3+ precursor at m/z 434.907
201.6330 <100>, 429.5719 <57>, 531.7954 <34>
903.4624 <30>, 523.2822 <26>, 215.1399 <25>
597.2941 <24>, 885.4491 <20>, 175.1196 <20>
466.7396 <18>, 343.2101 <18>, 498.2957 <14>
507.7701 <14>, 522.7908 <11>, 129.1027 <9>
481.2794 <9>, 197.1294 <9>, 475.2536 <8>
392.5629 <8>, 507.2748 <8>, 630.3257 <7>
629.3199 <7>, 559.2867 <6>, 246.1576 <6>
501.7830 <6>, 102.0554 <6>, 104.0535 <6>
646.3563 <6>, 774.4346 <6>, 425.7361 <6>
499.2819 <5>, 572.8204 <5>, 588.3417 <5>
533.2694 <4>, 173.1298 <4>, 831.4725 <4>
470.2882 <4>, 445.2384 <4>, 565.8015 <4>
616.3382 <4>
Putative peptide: ASLQEKLQETR (0.90)
Modifications: none
Monoisotopic mass: 1301.6939 Da
Share of listed intensity explained: 12%
Bond coverage: 5 of 10
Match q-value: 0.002
Source protein: Peptidase family M23 (SAMN02745219_00569, A0A1M6C278)
Measured neutral mass: 1301.699 Da
Order taken from the database: L3-K6, Q8-T10
Interpreted peaks:
201.6330 <100> unassigned, 429.5719 <57> unassigned, 531.7954 <34> unassigned
903.4624 <30> unassigned, 523.2822 <26> unassigned, 215.1399 <25> unassigned
597.2941 <24> unassigned, 885.4491 <20> unassigned, 175.1196 <20> y1
466.7396 <18> unassigned, 343.2101 <18> unassigned, 498.2957 <14> unassigned
507.7701 <14> y8-NH3^2, 522.7908 <11> unassigned, 129.1027 <9> unassigned
481.2794 <9> unassigned, 197.1294 <9> unassigned, 475.2536 <8> unassigned
392.5629 <8> unassigned, 507.2748 <8> y8-H2O^2, 630.3257 <7> unassigned
629.3199 <7> unassigned, 559.2867 <6> unassigned, 246.1576 <6> unassigned
501.7830 <6> unassigned, 102.0554 <6> E immonium, 104.0535 <6> unassigned
646.3563 <6> y5, 774.4346 <6> unassigned, 425.7361 <6> unassigned
499.2819 <5> unassigned, 572.8204 <5> y9^2, 588.3417 <5> unassigned
533.2694 <4> y4, 173.1298 <4> unassigned, 831.4725 <4> unassigned
470.2882 <4> unassigned, 445.2384 <4> unassigned, 565.8015 <4> unassigned
616.3382 <4> y10^2

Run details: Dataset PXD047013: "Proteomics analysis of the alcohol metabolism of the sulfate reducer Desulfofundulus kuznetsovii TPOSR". The sample is from Desulfofundulus sp. TPOSR. Recorded for this sample: strain: TPOSR (DSM 110707); genome: GCF_011393055.1; material: cells; treatment: lactate (20 mM) as electron donor; time: mid-exponential phase. Proteins were subjected to digestion with trypsin. Fragmentation by HCD; spectra measured on Orbitrap Exploris 480.